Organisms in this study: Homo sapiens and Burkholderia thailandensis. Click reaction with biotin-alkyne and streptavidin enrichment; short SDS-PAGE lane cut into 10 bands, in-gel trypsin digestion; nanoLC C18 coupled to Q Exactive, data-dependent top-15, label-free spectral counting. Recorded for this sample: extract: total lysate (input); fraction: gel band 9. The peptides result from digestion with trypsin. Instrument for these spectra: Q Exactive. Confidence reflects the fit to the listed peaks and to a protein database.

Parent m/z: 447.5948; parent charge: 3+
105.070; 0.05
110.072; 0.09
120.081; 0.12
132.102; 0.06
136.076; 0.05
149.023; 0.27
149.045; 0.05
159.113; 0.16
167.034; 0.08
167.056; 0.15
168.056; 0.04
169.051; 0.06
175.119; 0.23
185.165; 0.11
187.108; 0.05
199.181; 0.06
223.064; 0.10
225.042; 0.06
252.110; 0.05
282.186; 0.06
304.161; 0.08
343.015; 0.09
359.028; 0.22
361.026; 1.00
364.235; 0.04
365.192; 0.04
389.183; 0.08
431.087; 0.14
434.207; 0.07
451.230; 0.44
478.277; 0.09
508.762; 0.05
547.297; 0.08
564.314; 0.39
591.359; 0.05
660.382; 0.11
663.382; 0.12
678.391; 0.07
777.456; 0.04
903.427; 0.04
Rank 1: ILHNLSVLFER (0.99)
Precursor error: +1.0 ppm
Explained intensity: 45%
Backbone bonds with an ion: 8 of 10
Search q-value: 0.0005
Protein match: p-aminobenzoate N-oxygenase AurF family protein (C7S16_3132, A0AAW9D723)
Position in protein: 247-257
Organism: Burkholderia thailandensis
Measured neutral mass: 1339.763 Da
Residues whose order the peaks leave open: I1-H3
Fragment annotation: 110.07 (imm(H)), 120.08 (imm(F)), 159.11 (int. SV-CO), 175.12 (y1), 187.11 (int. SV), 199.18 (a2), 252.11 (int. HN), 304.16 (y2), 364.24 (b3), 365.19 (int. LHN), 434.21 (y3-NH3), 451.23 (y3), 478.28 (b4), 564.31 (y4), 591.36 (b5), 660.38 (b6-H2O), 663.38 (y5), 678.39 (b6), 777.46 (b7)